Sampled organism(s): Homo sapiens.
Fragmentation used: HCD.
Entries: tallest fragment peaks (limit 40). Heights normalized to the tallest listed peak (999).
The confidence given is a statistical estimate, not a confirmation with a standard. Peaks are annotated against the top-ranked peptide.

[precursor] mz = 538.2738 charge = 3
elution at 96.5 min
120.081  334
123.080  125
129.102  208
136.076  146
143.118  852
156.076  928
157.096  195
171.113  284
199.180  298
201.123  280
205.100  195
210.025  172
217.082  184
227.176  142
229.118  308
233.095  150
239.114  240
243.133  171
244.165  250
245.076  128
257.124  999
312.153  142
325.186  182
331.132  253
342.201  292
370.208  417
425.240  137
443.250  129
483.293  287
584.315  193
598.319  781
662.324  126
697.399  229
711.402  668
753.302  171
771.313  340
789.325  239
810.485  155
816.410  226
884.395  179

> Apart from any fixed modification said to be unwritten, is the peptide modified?
No, none to report.

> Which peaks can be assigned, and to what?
{"156.076": "y1", "257.124": "y2", "370.208": "y3", "483.293": "y4", "598.319": "y5", "711.402": "y6", "171.113": "b2", "789.325": "b8", "239.114": "y2-H2O", "771.313": "b8-H2O", "884.395": "b9-H2O", "143.118": "a2", "199.180": "internal II-CO", "201.123": "internal ID-CO", "217.082": "internal TD", "227.176": "internal II", "229.118": "internal ID", "245.076": "internal DE", "342.201": "internal IID", "443.250": "internal DTII"}

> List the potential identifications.
- GLGTDEDTIIDIITH, 0.99

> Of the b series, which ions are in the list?
b2 and b8.

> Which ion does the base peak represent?
m/z 257.124 is due to y2, that is, the last 2 residues (TH), charge 1+.

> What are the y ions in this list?
y1, y2, y3, y4, y5 and y6.

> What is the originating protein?
Annexin A6 (ANXA6, P08133), residues 378 to 392.